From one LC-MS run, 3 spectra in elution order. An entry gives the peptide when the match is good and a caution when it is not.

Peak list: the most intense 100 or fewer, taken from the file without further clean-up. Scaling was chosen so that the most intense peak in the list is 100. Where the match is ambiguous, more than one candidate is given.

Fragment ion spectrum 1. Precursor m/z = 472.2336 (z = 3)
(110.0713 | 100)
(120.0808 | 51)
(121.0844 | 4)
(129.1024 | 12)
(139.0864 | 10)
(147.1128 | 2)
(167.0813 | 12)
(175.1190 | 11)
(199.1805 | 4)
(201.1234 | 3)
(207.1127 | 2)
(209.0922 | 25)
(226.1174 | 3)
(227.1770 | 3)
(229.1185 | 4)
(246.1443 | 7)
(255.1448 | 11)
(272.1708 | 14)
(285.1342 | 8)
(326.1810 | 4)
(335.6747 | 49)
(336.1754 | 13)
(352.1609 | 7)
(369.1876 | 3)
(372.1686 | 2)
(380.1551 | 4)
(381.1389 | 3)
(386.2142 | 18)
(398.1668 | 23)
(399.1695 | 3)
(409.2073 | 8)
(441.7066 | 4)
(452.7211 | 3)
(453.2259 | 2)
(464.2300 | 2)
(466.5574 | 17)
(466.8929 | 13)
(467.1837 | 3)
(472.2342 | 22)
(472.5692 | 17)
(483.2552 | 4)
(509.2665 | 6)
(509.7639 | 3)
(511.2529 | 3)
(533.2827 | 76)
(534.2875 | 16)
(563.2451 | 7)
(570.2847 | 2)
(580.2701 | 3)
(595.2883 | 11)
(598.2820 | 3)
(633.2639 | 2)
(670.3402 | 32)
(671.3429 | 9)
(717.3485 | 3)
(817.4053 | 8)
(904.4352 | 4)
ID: KN[-17.0265]GDISFHFNPR (confidence 0.75) / anything else (confidence 0.25)
Ions assigned: {"110.0713": "imm H", "120.0808": "imm F", "121.0844": "imm F isotope", "175.1190": "y1+", "201.1234": "internal IS", "209.0922": "b2-NH3+", "226.1174": "b2+", "229.1185": "internal DI", "255.1448": "a3+", "272.1708": "y2+", "285.1342": "internal FH", "335.6747": "y5++", "336.1754": "y5++ isotope", "369.1876": "y3-NH3+", "372.1686": "internal SFH", "380.1551": "b4-H2O+", "381.1389": "b4-NH3+", "386.2142": "y3+", "398.1668": "b4+", "399.1695": "b4+ isotope", "409.2073": "y6++", "441.7066": "b8++", "452.7211": "y7++", "453.2259": "y7++ isotope", "466.5574": "precursor-NH3+++", "466.8929": "precursor-NH3+++ isotope", "472.2342": "precursor+++", "472.5692": "precursor+++ isotope", "483.2552": "a5+", "509.2665": "y8++", "509.7639": "y8++ isotope", "511.2529": "b5+", "533.2827": "y4+", "534.2875": "y4+ isotope", "570.2847": "a6+", "580.2701": "b6-H2O+", "595.2883": "y10++", "598.2820": "b6+", "670.3402": "y5+", "671.3429": "y5+ isotope", "817.4053": "y6+", "904.4352": "y7+"}

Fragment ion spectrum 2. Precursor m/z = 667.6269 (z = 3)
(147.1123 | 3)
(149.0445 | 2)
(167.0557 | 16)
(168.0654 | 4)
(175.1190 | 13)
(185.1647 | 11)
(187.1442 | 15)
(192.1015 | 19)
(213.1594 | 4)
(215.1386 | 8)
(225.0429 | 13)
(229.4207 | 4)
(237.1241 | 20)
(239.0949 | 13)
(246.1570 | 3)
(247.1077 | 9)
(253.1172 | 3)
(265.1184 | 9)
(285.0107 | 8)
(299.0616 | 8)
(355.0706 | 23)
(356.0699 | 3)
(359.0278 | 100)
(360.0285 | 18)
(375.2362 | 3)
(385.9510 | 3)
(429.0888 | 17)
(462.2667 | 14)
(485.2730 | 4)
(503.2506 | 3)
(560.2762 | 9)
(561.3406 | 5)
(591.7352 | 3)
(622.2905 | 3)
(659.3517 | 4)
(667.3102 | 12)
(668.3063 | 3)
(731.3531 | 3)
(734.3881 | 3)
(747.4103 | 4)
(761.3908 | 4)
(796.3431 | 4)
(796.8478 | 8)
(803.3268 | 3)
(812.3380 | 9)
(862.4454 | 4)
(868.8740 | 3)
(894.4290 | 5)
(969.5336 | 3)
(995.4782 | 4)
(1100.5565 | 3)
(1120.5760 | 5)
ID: YTITDDC[+57.0215]HTDW[+31.9898]VSTVR (confidence 0.70) / anything else (confidence 0.30)
Ions assigned: {"175.1190": "y1+", "237.1241": "a2+", "247.1077": "b2-H2O+", "265.1184": "b2+", "375.2362": "y3+", "462.2667": "y4+", "561.3406": "y5+", "761.3908": "y6-H2O+", "803.3268": "y13-H2O++", "812.3380": "y13++", "868.8740": "y14++", "894.4290": "y7+", "995.4782": "y8+"}

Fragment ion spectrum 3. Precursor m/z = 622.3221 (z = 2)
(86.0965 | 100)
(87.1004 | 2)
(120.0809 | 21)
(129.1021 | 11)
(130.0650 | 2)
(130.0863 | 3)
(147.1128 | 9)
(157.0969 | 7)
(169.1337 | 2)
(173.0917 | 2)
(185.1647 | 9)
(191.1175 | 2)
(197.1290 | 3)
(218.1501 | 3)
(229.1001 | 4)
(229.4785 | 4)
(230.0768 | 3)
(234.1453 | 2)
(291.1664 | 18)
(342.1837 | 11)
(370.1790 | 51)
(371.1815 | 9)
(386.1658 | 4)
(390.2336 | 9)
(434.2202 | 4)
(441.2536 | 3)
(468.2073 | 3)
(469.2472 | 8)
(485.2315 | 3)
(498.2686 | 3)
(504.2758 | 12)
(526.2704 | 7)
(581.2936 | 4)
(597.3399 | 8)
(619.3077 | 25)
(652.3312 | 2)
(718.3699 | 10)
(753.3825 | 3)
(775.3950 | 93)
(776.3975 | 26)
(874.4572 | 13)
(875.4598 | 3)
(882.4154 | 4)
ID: C[+39.9949]LLVGVDNVGSK (confidence 0.70) / anything else (confidence 0.30)
Ions assigned: {"86.0965": "imm L/I", "87.1004": "imm L/I isotope", "129.1021": "y1-H2O+", "130.0863": "y1-NH3+", "147.1128": "y1+", "157.0969": "internal VG", "229.1001": "a2+", "230.0768": "internal DN", "234.1453": "y2+", "291.1664": "y3+", "342.1837": "a3+", "370.1790": "b3+", "371.1815": "b3+ isotope", "386.1658": "internal GVDN", "390.2336": "y4+", "441.2536": "a4+", "469.2472": "b4+", "504.2758": "y5+", "526.2704": "b5+", "619.3077": "y6+", "718.3699": "y7+", "775.3950": "y8+", "776.3975": "y8+ isotope", "874.4572": "y9+", "875.4598": "y9+ isotope"}

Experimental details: Origin (species): Caenorhabditis elegans. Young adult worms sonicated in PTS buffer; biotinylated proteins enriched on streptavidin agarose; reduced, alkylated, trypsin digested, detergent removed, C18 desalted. Recorded for this sample: material: whole animals, neuronal proteins labelled by TurboID; genotype: pkc-1(nj3) loss of function; pan-neuronal TurboID; time: young adult; extract: streptavidin-enriched proteins, total peptides. Peptides were produced with trypsin as the protease. MS instrument: Q Exactive HF | fragmentation: HCD.